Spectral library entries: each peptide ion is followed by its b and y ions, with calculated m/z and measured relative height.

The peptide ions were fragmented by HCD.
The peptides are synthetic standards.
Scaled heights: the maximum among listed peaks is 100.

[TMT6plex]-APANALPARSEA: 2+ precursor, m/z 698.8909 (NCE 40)
301.207	100 b1
398.260	3 b2
462.231	5 y4
469.297	8 b3
546.330	7 b9^2
583.340	35 b4
630.321	39 y6
654.377	58 b5
743.405	13 y7
767.461	36 b6
814.442	11 y8
928.485	13 y9
935.551	5 b8
999.522	12 y10
1096.575	75 y11

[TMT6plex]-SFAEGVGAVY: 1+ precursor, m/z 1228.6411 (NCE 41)
182.081	1 y1
281.150	2 y2
317.202	100 b1
464.271	100 b2
535.308	74 b3
664.350	88 b4
721.372	91 b5
820.440	21 b6
877.462	34 b7
948.499	3 b8

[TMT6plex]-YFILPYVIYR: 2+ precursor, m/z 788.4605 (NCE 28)
175.119	31 y1
393.234	79 b1
540.302	50 b2
653.386	47 b3
766.470	100 b4
810.451	65 y6
923.535	34 y7
1026.586	25 b6
1036.619	41 y8
1125.655	30 b7
1183.687	74 y9
1238.739	19 b8
1401.802	8 b9

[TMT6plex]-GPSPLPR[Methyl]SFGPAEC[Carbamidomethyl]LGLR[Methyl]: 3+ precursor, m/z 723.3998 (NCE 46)
189.135	91 y1
287.192	39 b1
302.219	5 y2
359.240	6 y3
384.244	6 b2
465.247	1 y8^2
471.276	100 b3
474.795	2 b7^2
568.329	5 b4
591.845	2 b9^2
620.356	24 b10^2
632.355	17 y5
668.882	2 b11^2
681.413	40 b5
704.401	10 b12^2
744.393	3 y13^2
761.397	8 y6
768.922	12 b13^2
778.466	2 b6
832.435	8 y7
848.938	3 b14^2
849.461	4 y15^2
929.487	11 y8
986.509	16 y9
1133.577	7 y10
1220.609	13 y11

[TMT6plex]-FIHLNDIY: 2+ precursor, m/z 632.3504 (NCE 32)
295.165	1 y2
370.736	5 b4^2
427.758	12 b5^2
485.271	100 b6^2
490.323	8 b2
541.813	5 b7^2
627.382	16 b3
740.466	4 b4
969.536	3 b6

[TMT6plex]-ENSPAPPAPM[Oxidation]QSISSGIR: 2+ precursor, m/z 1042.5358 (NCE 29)
175.119	12 y1
359.213	12 b1
473.256	19 b2
519.289	6 y5
560.288	50 b3
678.851	19 y13^2
728.378	100 b5
993.520	31 b8
1091.551	19 y10
1259.641	6 y12
1356.694	44 y13
1524.784	19 y15

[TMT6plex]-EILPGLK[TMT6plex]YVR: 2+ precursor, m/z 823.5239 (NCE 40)
175.119	22 y1
274.187	3 y2
359.213	100 b1
437.251	5 y3
472.297	69 b2
531.337	12 y7^2
585.381	36 b3
587.879	3 y8^2
605.402	6 b7^2
644.421	2 y9^2
682.434	2 b4
686.934	5 b8^2
736.468	4 b9^2
739.455	5 b5
794.509	3 y4
852.539	4 b6
907.593	3 y5
964.614	5 y6
1061.667	65 y7
1174.751	22 y8
1209.797	2 b7
1287.835	22 y9
1372.860	2 b8

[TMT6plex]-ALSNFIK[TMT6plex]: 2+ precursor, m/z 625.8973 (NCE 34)
301.207	100 b1
376.276	95 y1
414.291	63 b2
489.360	45 y2
501.323	31 b3
615.366	36 b4
636.428	21 y3
750.471	26 y4
762.435	62 b5
837.503	50 y5
875.519	32 b6
950.587	36 y6

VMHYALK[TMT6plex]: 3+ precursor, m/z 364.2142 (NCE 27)
245.184	3 y2^2
301.641	1 b5^2
368.175	17 b3
376.276	100 y1
430.763	14 y5^2
489.360	29 y2
496.283	13 y6^2
531.238	7 b4
560.397	18 y3
602.276	16 b5
723.460	25 y4